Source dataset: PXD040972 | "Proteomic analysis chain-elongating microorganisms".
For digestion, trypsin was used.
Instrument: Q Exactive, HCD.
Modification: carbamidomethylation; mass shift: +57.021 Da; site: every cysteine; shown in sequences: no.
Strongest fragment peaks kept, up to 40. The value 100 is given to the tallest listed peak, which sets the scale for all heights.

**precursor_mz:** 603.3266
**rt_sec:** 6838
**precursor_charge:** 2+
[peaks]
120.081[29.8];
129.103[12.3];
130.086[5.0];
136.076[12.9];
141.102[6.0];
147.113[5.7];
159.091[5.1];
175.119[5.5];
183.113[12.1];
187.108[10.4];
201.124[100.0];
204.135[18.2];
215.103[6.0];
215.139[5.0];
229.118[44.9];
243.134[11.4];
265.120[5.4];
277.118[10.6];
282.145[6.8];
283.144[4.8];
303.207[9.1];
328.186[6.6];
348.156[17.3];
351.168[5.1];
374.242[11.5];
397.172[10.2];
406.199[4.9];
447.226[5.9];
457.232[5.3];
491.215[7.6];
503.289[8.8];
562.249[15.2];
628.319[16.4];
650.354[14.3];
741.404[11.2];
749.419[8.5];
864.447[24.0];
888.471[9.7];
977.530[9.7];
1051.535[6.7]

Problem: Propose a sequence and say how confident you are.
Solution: DLIDVFEAVGK
Confidence: near certain, 99%

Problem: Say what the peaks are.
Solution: 120.081 imm. F, 129.103 y1-H2O+, 130.086 y1-NH3+, 147.113 y1+, 187.108 y2-NH3+, 201.124 a2+, 204.135 y2+, 215.103 int. DV, 229.118 b2+, 277.118 int. FE, 303.207 y3+, 328.186 int. IDV, 348.156 int. FEA, 374.242 y4+, 447.226 int. VFEA, 457.232 b4+, 491.215 int. DVFE, 503.289 y5+, 650.354 y6+, 749.419 y7+, 864.447 y8+, 977.530 y9+

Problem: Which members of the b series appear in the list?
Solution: b2 and b4.